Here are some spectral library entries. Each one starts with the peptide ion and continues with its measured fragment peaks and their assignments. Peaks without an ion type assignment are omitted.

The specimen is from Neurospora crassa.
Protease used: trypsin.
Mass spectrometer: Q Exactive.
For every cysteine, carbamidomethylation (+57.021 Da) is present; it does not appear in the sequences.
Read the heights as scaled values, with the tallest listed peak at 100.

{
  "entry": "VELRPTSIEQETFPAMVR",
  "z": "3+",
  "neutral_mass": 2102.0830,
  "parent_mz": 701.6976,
  "peak_list": [[573.320,100,"y5"],[120.081,81,"F immonium"],[175.120,72,"y1"],[821.436,47,"y7"],[1025.569,40,"b9"],[720.388,39,"y6"],[201.124,33,"a2"],[896.523,27,"b8"],[101.072,27,"Q immonium"],[783.441,27,"b7"],[287.163,25,"y5++"],[102.056,25,"E immonium"],[104.054,24,"M immonium"],[868.529,23,"a8"],[950.478,21,"y8"],[556.290,18,"y5-NH3"],[229.117,18,"b2"],[498.306,15,"b4"],[476.270,14,"y4"],[765.435,12,"b7-H2O"],[158.092,11,"y1-NH3"],[203.121,9,"y3++"],[1078.525,9,"y9"],[1153.607,9,"b10"]]
}
Estimated confidence: very high

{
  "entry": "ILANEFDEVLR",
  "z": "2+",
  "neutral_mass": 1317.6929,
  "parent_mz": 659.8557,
  "peak_list": [[199.181,100,"a2"],[1092.536,75,"y9"],[175.119,59,"y1"],[227.176,55,"b2"],[120.081,54,"F immonium"],[778.417,43,"y6"],[516.315,40,"y4"],[1021.495,27,"y8"],[907.451,21,"y7"],[631.345,20,"y5"],[387.272,13,"y3"],[158.093,13,"y1-NH3"],[288.204,11,"y2"],[1004.475,10,"y8-NH3"],[1205.628,9,"y10"],[315.130,9,"internal ANE"],[102.056,8,"E immonium"],[271.177,8,"y2-NH3"],[1075.504,7,"y9-NH3"],[298.213,7,"b3"],[112.087,7,"R-NH3 immonium"]]
}
Estimated confidence: very high

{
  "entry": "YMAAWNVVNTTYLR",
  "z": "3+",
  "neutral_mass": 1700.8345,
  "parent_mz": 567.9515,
  "peak_list": [[767.406,100,"y6"],[136.076,85,"Y immonium"],[175.120,76,"y1"],[159.092,45,"W immonium"],[267.117,39,"a2"],[866.476,34,"y7"],[552.315,25,"y4"],[653.370,25,"y5"],[750.385,20,"y6-NH3"],[366.147,19,"b3"],[451.267,18,"y3"],[158.093,17,"y1-NH3"],[295.112,17,"b2"],[849.450,15,"y7-NH3"],[749.391,15,"y6-H2O"],[737.307,12,"b6"],[288.202,10,"y2"],[271.178,7,"y2-NH3"],[848.470,6,"y7-H2O"],[434.240,6,"y3-NH3"],[437.186,5,"b4"],[400.199,5,"internal WNV"],[313.187,5,"internal NVV"]]
}
Estimated confidence: very high

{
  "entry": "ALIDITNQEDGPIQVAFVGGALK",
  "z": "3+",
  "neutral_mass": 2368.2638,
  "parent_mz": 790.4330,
  "peak_list": [[120.081,100,"F immonium"],[129.103,45,"y1-H2O"],[762.455,44,"y8"],[185.129,41,"b2"],[157.134,37,"a2"],[445.278,33,"y5"],[413.241,28,"b4"],[147.113,24,"y1"],[691.421,24,"y7"],[861.524,23,"y9"],[544.351,21,"y6"],[989.578,17,"y10"],[101.072,16,"Q immonium"],[130.087,12,"y1-NH3"],[102.056,11,"E immonium"],[260.198,10,"y2"],[972.560,10,"y10-NH3"],[299.174,10,"internal QVA"],[242.151,9,"internal GAL"],[1170.573,9,"b11"],[388.255,8,"y4"],[339.204,8,"internal PIQ"],[526.325,8,"b5"],[298.213,7,"b3"],[186.088,7,"internal GGA"],[342.204,7,"internal LID"],[318.183,7,"internal VAF"],[627.369,6,"b6"]]
}
Estimated confidence: very high